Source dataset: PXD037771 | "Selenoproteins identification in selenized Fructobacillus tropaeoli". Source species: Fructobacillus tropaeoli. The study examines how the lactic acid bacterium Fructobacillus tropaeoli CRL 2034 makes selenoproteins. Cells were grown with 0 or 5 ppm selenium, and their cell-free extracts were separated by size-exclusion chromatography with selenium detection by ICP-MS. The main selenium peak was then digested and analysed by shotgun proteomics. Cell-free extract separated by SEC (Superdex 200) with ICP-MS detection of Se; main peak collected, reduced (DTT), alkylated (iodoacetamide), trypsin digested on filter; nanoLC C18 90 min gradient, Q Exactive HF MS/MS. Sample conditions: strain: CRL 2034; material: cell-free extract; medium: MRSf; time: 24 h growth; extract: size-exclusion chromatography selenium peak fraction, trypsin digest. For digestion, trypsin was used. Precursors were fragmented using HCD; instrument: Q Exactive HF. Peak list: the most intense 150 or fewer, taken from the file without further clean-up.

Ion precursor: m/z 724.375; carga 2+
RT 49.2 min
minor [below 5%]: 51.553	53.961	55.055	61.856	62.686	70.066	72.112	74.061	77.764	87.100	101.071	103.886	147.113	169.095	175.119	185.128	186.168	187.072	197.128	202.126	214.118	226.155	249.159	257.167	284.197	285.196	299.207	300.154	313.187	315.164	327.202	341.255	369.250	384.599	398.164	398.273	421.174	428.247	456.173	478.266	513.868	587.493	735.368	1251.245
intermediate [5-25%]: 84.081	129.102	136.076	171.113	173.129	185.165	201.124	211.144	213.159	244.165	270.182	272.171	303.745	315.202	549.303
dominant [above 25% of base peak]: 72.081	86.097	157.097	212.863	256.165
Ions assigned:
- y1 +K, 147.113
- y2 +P, 244.165
- y3 +A, 315.202
- y4 +Y, 478.266
- y5 +A, 549.303
- y7 +AD, 735.368
- b2 +GV, 157.097
- b3 +V, 256.165
- b4 +L, 369.250
- y2-H2O, 226.155
- a2, 129.102
- a4, 341.255
- internal-AP, 169.095
- internal-LG, 171.113
- internal-VL-CO, 185.165
- internal-GE, 187.072
- internal-VL, 213.159
- internal-VLG, 270.182
- internal-LGE, 300.154
- internal-ADAY, 421.174
- imm P, 70.066
- imm V, 72.081
- imm T, 74.061
- imm K-NH3, 84.081
- imm L/I, 86.097
- imm Y, 136.076
- imm L/I isotope, 87.100
- internal-VL-CO isotope, 186.168
- b3 isotope, 257.167
Candidate peptides:
  GVVLGEGTADAYAPK (confidence 99%)
Chemical formula: C64H102N16O22
Backbone bonds with an ion: 9 of 14
Species: Fructobacillus tropaeoli
Order not shown by the fragments: G1-V2, G5-T8, A9-D10